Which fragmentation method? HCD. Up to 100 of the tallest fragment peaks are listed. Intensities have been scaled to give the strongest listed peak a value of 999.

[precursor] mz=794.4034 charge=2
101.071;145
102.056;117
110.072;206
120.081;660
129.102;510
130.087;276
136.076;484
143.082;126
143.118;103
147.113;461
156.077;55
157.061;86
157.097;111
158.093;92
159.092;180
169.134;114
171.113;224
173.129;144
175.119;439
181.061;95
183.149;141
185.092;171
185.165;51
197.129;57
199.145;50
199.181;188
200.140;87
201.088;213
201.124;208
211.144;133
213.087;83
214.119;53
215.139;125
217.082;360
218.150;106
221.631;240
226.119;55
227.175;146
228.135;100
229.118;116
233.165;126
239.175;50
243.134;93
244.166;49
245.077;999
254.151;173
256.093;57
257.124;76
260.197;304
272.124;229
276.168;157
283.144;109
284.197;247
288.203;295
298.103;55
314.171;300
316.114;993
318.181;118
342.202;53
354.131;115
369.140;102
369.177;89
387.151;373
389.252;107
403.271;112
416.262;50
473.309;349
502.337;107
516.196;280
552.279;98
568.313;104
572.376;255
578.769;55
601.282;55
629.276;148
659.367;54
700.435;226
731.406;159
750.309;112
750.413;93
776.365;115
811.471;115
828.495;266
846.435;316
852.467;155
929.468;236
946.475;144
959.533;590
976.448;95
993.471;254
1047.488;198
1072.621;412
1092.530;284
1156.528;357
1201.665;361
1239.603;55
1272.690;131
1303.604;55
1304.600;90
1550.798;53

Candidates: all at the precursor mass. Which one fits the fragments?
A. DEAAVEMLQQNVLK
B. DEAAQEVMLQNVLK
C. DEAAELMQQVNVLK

Candidate C. Matched b and y ion counts: 8 for A, 8 for B and 15 for C.

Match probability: 99%
Assigned peaks: 147.113 [y1], 260.197 [y2], 473.309 [y4], 572.376 [y5], 700.435 [y6], 828.495 [y7], 959.533 [y8], 1072.621 [y9], 1201.665 [y10], 1272.690 [y11], 245.077 [b2], 316.114 [b3], 387.151 [b4], 516.196 [b5], 629.276 [b6], 129.102 [y1-H2O], 130.087 [y1-NH3], 811.471 [y7-NH3], 298.103 [b3-H2O], 369.140 [b4-H2O], 217.082 [a2], 601.282 [a6], 272.124 [EAA internal], 314.171 [AEL internal], 101.071 [Imm-Q], 102.056 [Imm-E]